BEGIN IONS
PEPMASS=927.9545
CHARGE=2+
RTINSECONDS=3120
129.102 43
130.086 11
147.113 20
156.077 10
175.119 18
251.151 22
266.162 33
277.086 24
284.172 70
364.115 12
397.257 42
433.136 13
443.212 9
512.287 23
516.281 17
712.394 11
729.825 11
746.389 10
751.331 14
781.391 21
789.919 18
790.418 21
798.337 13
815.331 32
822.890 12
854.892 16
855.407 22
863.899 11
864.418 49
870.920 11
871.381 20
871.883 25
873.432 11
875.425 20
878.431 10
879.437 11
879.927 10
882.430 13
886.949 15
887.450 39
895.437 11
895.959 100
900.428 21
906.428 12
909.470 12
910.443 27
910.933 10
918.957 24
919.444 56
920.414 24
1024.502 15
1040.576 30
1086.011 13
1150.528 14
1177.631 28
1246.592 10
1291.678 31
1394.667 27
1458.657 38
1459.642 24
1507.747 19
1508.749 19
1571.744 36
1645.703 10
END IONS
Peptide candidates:
1. M(ox)ESSINHISQTVDIHK (prob. 99%)
PTMs: oxidation on M1 | Calculated monoisotopic mass: 1853.8942 Da | Precursor error: +0.2 ppm | Intensity explained: 63% | Bond coverage: 10 of 15 | Stretches of unproven order: M1-E2, S4-I5, I8-Q10, T11-V12
Fragment ions: [(147.113, "y1+"), (284.172, "y2+"), (397.257, "y3+"), (512.287, "y4+"), (712.394, "y6+"), (1040.576, "y9+"), (1177.631, "y10+"), (1291.678, "y11+"), (746.389, "y13++"), (789.919, "y14++"), (277.086, "b2+"), (364.115, "b3+"), (815.331, "b7+"), (1458.657, "b13+"), (729.825, "b13++"), (1571.744, "b14+"), (854.892, "b15++"), (129.102, "y1-H2O+"), (130.086, "y1-NH3+"), (266.162, "y2-H2O+"), (909.470, "y8-H2O+"), (781.391, "y14-NH3++"), (433.136, "b4-H2O+"), (864.418, "b8-CH4SO+"), (1507.747, "b14-CH4SO+"), (895.959, "prec-CH4SO++"), (918.957, "prec-H2O++"), (919.444, "prec-NH3++"), (251.151, "internal HI"), (790.418, "y14++ isotope"), (1508.749, "b14-CH4SO+ isotope")]

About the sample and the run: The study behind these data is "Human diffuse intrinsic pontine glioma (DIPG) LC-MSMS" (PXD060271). The sample originates from Homo sapiens. Peptides were produced with trypsin as the protease. Acquisition: HCD on Q Exactive HF.